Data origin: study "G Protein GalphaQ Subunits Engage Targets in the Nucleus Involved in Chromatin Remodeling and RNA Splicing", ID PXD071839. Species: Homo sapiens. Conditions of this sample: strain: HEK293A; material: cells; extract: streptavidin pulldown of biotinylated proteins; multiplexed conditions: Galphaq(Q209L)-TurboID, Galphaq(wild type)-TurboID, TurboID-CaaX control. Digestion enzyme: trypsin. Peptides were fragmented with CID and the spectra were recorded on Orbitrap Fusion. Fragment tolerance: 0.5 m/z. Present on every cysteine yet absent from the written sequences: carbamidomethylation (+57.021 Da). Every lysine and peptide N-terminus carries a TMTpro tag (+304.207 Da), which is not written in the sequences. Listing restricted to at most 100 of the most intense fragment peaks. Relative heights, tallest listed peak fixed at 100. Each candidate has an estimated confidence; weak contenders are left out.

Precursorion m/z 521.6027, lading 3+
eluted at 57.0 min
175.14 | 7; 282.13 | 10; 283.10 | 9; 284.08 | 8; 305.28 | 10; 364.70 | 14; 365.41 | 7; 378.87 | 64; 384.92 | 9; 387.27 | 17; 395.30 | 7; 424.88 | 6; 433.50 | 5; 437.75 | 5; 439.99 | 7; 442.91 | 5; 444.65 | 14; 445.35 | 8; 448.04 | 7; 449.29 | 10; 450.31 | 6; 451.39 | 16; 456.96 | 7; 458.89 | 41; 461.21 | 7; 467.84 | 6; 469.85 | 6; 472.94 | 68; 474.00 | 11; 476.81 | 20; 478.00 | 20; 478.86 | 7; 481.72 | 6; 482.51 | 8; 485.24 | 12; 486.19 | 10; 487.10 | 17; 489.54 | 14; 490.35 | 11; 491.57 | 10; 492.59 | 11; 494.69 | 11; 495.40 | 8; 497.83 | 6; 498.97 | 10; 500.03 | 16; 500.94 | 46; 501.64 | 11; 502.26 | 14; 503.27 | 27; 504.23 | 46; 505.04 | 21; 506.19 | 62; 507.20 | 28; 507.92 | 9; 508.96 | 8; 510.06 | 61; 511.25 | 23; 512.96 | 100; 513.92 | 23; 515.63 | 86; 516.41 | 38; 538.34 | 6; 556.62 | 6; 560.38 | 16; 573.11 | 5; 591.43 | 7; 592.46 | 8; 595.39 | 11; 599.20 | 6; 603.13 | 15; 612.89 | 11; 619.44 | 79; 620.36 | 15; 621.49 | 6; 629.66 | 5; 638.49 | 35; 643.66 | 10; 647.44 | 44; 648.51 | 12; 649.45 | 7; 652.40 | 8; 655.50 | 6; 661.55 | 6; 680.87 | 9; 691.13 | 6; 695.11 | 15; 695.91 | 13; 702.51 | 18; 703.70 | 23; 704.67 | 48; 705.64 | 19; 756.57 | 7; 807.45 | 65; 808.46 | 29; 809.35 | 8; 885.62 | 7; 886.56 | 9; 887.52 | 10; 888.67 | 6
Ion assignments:
* 175.14 = y1
* 560.38 = y5
* 647.44 = y6
* 807.45 = y7
* 472.94 = y8++
* 449.29 = b2
* 619.44 = b4
* 756.57 = b5
* 378.87 = b5++
* 458.89 = b6++
* 502.26 = b7++
* 603.13 = b9++
* 638.49 = b10++
* 695.11 = b11++
* 591.43 = a4
* 515.63 = p-H2O+++
* 620.36 = b4 iso1
* 648.51 = y6 iso1
* 808.46 = y7 iso1
Plausible peptides: {"SGGLHCSSNAIR": 0.99}
PTMs: only the fixed ones
Molecular formula: C57[13C]7H108N20[15N]2O21S
Cleavages seen: 8 of 11
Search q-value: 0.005
Source protein: WASH complex subunit 4 (WASHC4, Q2M389)
Location: 931-942
Organism: Homo sapiens
Neutral mass: 1561.786 Da